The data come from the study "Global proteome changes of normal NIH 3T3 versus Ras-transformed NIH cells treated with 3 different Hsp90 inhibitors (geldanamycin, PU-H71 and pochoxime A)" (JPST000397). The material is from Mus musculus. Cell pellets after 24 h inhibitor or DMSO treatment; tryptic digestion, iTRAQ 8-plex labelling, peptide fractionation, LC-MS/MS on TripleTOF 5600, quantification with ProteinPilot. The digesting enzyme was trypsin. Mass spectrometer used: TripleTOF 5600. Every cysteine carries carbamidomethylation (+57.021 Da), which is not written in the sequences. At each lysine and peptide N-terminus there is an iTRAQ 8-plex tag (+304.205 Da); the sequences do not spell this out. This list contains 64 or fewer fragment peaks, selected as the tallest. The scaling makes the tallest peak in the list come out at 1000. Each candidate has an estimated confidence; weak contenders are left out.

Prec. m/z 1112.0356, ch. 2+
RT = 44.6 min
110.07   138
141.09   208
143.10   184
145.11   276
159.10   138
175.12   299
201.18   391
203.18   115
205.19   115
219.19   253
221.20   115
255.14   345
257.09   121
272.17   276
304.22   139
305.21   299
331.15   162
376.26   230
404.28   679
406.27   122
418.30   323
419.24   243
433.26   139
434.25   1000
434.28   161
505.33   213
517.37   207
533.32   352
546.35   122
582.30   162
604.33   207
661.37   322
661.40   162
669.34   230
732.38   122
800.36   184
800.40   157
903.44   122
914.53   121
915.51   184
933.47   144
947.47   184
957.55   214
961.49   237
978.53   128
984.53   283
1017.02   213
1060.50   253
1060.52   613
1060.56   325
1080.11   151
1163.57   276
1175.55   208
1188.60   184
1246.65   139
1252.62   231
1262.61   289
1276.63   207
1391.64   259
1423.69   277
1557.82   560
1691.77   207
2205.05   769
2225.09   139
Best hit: EVQGNESDLFMSYFPR
Confidence: near certain
Modified residues: only the fixed ones
Elemental formula: C92[13C]7H147N24[15N]O31S
Precursor mass error: -2.4 ppm
Intensity explained: 39%
Bonds covered: 14 of 15
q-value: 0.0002
Protein's organism: Mus musculus
Precursor neutral mass: 2222.057 Da
Assigned peaks:
b_1 434.25
y_8 1060.52
b_2 533.32
y_2-NH3 255.14
b_3 661.37
y_1 175.12
whole tag 305.21
y_10 1262.61
b_10 1423.69
y_2 272.17
b_8 1163.57
y_11 1391.64
y_3 419.24
b_6 961.49
y_5 669.34
a_2 505.33
y_9 1175.55
b_9 1276.63
y_4 582.30